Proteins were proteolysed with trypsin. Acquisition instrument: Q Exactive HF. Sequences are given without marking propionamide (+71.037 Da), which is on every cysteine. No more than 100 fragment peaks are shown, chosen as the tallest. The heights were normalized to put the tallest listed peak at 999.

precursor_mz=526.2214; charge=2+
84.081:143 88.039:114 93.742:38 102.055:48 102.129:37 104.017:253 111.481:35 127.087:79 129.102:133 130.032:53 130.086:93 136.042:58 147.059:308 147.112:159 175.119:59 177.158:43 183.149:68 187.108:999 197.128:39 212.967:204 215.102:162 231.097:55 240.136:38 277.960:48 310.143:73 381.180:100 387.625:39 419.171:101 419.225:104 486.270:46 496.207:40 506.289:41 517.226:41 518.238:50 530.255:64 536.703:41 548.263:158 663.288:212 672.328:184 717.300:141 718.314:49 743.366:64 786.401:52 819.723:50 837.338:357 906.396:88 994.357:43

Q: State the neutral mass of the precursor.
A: It comes to 1050.428 Da, via (m/z − 1.00728) × 2.

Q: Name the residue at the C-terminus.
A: K = lysine.

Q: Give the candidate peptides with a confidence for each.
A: DVCDEGNTK (very high)

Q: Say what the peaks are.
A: 147.112 (y(1)) | 419.225 (y(4)) | 548.263 (y(5)) | 663.288 (y(6)) | 837.338 (y(7)) | 419.171 (y(7)++) | 215.102 (b(2)) | 129.102 (y(1)-H2O) | 130.086 (y(1)-NH3) | 530.255 (y(5)-H2O) | 88.039 (a(1)) | 187.108 (a(2)) | 84.081 (imm K-NH3) | 102.055 (imm E)